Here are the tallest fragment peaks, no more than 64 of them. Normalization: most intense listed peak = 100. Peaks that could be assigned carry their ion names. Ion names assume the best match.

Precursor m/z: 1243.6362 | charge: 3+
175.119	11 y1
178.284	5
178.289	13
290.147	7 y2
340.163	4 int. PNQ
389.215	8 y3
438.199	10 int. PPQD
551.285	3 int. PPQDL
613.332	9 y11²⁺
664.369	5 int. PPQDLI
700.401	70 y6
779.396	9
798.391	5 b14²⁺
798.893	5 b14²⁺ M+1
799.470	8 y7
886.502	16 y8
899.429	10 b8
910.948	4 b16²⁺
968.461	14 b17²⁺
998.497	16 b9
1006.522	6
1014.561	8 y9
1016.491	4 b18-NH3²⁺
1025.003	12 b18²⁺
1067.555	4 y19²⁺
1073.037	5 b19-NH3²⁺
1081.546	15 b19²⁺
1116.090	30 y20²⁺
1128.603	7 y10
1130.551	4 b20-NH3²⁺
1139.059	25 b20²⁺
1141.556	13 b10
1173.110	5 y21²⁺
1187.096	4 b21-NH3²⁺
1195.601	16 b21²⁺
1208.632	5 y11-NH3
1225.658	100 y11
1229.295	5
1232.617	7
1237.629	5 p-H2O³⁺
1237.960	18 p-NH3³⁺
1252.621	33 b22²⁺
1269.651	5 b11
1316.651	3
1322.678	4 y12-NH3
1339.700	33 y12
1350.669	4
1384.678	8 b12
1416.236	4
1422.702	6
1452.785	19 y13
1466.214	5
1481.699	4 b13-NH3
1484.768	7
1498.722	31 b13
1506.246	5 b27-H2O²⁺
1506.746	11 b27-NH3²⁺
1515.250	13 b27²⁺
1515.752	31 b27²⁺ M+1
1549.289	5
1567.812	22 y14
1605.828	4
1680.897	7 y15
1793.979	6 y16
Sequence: GVSFEIEHVE(me)KDNPPQDLIDLNPNQSVPTLVDR, probability 0.90
Formula: C163H258N44O56; Calculated monoisotopic mass: 3727.8693 Da; Precursor mass error: +4.7 ppm; Intensity explained: 89%; Species: Escherichia coli; Measured neutral mass: 3727.887 Da; Residues whose order the peaks leave open: G1-H8, P15-Q16, P28-L30

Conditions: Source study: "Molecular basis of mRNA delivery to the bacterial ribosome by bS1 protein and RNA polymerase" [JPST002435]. Derived from Escherichia coli. Sample conditions: fraction: peptide SEC fraction 6. Protease for the digest: trypsin. MS instrument: Orbitrap Fusion Lumos | fragmentation: HCD.